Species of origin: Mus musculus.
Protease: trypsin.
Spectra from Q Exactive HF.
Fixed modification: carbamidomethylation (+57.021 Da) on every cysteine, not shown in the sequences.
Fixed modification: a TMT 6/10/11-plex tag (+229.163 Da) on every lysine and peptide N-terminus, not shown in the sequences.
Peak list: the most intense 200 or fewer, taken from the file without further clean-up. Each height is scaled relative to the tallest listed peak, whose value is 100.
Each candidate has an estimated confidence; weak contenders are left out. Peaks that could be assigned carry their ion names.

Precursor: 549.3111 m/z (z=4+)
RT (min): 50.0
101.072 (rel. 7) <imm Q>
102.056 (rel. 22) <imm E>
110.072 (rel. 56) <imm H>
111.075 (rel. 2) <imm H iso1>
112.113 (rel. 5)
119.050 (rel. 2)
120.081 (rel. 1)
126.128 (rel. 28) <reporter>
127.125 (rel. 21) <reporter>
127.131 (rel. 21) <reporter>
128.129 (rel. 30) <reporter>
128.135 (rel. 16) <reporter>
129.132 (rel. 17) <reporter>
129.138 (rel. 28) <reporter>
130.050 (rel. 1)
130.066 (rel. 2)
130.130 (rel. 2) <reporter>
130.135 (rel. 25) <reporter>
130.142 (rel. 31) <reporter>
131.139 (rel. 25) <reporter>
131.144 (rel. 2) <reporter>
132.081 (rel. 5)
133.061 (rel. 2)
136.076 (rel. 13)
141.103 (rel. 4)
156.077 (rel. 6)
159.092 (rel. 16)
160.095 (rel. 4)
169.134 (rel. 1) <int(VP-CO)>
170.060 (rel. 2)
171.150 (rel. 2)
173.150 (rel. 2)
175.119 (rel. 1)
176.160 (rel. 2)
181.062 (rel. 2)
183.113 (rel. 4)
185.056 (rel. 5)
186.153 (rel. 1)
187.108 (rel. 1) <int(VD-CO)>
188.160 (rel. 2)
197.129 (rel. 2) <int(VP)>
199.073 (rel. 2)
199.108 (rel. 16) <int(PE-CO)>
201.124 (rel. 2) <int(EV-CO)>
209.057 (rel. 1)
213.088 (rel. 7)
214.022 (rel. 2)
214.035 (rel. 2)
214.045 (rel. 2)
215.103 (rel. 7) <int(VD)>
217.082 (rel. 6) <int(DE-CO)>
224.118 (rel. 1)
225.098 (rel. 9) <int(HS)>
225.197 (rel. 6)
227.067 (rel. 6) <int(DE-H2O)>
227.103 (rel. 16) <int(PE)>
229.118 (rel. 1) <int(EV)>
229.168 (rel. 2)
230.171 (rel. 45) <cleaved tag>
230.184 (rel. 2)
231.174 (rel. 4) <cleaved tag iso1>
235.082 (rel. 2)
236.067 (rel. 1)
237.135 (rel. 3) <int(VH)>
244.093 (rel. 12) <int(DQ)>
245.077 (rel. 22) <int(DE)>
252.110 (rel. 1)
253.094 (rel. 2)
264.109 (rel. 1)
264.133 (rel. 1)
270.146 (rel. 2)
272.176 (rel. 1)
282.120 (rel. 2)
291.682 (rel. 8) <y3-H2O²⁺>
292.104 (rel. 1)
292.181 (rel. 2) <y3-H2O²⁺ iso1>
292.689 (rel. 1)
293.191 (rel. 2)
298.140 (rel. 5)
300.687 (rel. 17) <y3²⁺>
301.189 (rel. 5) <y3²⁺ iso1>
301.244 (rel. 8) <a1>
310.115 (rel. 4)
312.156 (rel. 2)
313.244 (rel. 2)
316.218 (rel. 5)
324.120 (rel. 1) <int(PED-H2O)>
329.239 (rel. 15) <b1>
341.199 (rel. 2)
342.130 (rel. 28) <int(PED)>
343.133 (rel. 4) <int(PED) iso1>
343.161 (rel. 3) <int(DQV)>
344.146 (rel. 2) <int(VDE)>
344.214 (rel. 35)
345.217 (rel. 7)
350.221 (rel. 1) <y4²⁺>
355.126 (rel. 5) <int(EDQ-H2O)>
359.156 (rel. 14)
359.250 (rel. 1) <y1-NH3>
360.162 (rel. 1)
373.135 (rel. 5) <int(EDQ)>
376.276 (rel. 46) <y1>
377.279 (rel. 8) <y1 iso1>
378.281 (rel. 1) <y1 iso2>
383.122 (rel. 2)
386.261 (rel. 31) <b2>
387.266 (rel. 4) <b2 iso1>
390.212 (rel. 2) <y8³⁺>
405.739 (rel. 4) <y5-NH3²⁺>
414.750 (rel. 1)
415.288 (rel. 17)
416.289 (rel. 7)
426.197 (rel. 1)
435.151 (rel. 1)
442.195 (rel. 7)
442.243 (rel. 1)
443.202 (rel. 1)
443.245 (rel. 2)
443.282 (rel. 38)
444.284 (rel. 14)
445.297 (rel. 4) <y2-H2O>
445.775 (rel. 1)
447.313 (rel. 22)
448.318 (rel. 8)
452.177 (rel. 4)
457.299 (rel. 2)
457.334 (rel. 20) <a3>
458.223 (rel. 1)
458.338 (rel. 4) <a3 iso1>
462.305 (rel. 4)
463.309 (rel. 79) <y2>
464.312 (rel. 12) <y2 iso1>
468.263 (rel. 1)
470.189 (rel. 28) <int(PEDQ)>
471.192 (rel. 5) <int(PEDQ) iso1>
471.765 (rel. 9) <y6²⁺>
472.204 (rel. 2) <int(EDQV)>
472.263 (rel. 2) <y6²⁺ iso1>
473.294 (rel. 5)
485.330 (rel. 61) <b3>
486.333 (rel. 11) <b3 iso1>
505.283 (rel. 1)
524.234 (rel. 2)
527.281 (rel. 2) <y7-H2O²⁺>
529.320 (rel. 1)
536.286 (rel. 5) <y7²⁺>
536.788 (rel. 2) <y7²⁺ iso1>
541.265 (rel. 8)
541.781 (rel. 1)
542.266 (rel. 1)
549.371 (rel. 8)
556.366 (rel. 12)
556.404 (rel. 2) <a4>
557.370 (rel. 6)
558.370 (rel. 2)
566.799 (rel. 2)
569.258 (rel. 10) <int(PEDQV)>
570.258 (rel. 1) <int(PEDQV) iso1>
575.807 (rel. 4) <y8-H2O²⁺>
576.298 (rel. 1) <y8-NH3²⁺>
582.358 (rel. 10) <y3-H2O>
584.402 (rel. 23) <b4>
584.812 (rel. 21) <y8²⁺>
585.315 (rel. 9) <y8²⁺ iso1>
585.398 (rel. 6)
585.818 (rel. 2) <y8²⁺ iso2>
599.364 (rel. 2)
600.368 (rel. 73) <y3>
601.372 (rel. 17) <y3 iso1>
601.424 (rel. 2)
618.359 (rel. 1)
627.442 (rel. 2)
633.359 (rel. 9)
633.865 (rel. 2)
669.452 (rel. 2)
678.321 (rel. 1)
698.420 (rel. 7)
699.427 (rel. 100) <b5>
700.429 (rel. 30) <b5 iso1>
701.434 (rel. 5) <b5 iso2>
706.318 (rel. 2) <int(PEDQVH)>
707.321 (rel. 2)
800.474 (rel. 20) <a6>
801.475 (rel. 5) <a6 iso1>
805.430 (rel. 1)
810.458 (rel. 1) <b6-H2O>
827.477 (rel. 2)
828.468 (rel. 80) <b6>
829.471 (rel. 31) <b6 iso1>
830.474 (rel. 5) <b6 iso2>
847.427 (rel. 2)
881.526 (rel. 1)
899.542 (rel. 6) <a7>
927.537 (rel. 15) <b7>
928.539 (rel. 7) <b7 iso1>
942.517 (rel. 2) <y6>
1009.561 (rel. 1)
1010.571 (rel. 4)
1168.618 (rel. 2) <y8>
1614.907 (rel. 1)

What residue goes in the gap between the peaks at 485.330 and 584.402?
A difference of 99.072 is observed; it matches valine (V), residue mass 99.068.

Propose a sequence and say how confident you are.
  VGVVDEVVPEDQVHSK	confident, 99%

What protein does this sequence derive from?
Enoyl-CoA delta isomerase 1, mitochondrial (Eci1, P42125), residues 207 to 222.